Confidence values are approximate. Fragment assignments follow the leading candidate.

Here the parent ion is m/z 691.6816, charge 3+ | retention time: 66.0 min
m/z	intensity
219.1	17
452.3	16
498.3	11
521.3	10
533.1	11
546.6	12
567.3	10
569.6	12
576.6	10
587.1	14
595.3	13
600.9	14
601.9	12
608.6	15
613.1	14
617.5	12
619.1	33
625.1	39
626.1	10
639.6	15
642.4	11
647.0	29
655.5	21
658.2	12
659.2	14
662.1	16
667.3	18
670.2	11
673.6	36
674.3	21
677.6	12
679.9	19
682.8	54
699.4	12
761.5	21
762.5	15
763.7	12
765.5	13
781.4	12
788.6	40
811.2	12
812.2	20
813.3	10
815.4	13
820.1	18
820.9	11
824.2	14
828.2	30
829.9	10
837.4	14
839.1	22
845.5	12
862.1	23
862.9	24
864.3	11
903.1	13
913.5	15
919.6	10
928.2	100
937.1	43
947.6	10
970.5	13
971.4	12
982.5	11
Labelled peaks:
219.1,y2
521.3,y5
837.4,y7
647.0,y12(2+)
788.6,y15(2+)
839.1,y16(2+)
937.1,y18(2+)
498.3,b5
595.3,b6
781.4,b8
619.1,b13(2+)
864.3,b17(2+)
928.2,b18(2+)
Possible sequences:
1) SLPVTPGEPASISC(cam)RSSQSL, probability 99%
Error: +1.0 ppm
Cleavages seen: 9 of 19
Precursor neutral mass: 2072.023 Da
Residues the ladder does not order: S1-L2, P3-V4, G7-E8, P9-S13, C14-R15, S19-L20

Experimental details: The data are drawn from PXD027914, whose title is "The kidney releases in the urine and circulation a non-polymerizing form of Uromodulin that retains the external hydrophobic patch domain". Sample from Homo sapiens. Conditions of this sample: method: Orbitrap Fusion Lumos, chymotrypsin digest, CID. Proteolysis: chymotrypsin. The spectra were recorded with CID fragmentation. Fragments were measured at unit resolution, so match them within 0.5 m/z.